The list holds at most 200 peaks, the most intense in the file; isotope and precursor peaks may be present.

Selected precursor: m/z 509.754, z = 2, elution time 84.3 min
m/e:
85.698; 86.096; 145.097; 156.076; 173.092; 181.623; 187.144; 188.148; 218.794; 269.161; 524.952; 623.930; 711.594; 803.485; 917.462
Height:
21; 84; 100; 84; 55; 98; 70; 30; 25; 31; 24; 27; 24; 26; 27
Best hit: TAADMLFLH (0.99)
Chemical formula: C46H71N11O13S
Monoisotopic mass: 1017.4954 Da
Bonds covered: 4 of 8
Peptide ends: one end was not made by the enzyme
Residues the ladder does not order: A3-F7
Peak assignments: [(86.10, "imm. L/I"), (145.10, "a2"), (156.08, "y1"), (173.09, "b2"), (269.16, "y2"), (917.46, "y8")]

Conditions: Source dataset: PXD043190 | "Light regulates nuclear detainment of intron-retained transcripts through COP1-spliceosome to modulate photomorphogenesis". The biological source of the sample is Arabidopsis thaliana. Enzyme used for proteolysis: trypsin. Recorded with HCD fragmentation (instrument: Orbitrap Fusion).